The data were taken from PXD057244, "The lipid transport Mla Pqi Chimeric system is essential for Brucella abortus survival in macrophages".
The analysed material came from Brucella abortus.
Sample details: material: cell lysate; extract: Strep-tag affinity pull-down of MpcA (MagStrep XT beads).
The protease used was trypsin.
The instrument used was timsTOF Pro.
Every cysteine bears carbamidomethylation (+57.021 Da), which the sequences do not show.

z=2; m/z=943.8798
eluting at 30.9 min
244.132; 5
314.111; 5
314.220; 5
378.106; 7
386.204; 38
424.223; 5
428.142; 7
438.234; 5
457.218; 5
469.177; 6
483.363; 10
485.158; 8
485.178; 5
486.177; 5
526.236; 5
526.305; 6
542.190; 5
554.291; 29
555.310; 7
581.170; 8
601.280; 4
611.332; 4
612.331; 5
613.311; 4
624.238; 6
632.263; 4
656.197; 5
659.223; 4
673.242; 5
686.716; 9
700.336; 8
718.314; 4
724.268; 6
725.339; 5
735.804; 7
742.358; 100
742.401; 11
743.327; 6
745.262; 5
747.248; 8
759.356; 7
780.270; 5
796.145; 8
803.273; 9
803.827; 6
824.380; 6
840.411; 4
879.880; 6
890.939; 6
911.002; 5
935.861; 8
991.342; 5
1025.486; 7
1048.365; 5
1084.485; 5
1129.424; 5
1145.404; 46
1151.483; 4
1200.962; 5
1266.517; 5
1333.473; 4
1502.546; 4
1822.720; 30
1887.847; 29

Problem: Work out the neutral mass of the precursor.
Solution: 1885.745 Da; that is (m/z − 1.00728) times 2.

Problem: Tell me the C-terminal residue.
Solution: Phenylalanine, symbol F.

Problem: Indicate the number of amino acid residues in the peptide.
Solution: Residues: 20.

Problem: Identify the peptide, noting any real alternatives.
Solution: {"KDAAPAGMPGGMGGM[+15.9949]GGM[+15.9949]DF": "90%", "KDAAPAGMPGGM[+15.9949]GGMGGM[+15.9949]DF": "5%"}

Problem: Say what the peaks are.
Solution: 742.358 b8, 1145.404 y12, 386.204 b4, 554.291 b6, 803.273 y8, 428.142 y3, 803.827 b18++, 244.132 b2, 725.339 b8-NH3, 1048.365 y11, 542.190 y5, 1084.485 b12, 485.178 y4, 991.342 y10, 1333.473 y14

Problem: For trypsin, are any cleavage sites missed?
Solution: 1 missed: after K1.